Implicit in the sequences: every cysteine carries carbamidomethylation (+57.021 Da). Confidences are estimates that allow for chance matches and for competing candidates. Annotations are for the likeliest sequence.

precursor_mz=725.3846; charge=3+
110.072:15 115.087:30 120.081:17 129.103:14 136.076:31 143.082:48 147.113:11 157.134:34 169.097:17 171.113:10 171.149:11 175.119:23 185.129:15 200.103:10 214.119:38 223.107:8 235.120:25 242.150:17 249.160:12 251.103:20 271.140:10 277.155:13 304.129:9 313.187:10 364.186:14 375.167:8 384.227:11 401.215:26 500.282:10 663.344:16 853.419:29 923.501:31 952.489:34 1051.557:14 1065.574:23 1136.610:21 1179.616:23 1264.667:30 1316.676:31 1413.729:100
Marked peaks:
ion	m/z
y11	1413.729
b2	143.082
b3	214.119
y10	1316.676
immonium Y	136.076
y7	923.501
a2	115.087
internal PH	235.120
y1	175.119
y9	1179.616
internal SY	251.103
immonium F	120.081
immonium H	110.072
internal SYI	364.186
y8	1051.557
internal YI	277.155
internal YI-CO	249.160
internal SY-CO	223.107
Candidates, best first:
  AAAASYIIPHQQPFEVLYR, 90%
Modifications: none
Molecular formula: C102H152N26O27
Error: -0.0 ppm
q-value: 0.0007
Measured neutral mass: 2173.132 Da

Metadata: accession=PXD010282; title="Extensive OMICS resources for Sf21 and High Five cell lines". The study's record names Spodoptera frugiperda and Trichoplusia ni. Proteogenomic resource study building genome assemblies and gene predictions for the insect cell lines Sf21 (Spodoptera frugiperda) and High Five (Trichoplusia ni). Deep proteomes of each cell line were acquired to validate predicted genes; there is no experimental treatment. Recorded for this sample: strain: Sf21; material: cells; extract: tryptic peptides, high pH reversed-phase prefractionated; method: MaxQuant Andromeda peak list, HCD FTMS. Enzymatic digestion was performed using trypsin. Processing: isotope clusters collapsed and converted to charge 1; other peaks left as measured.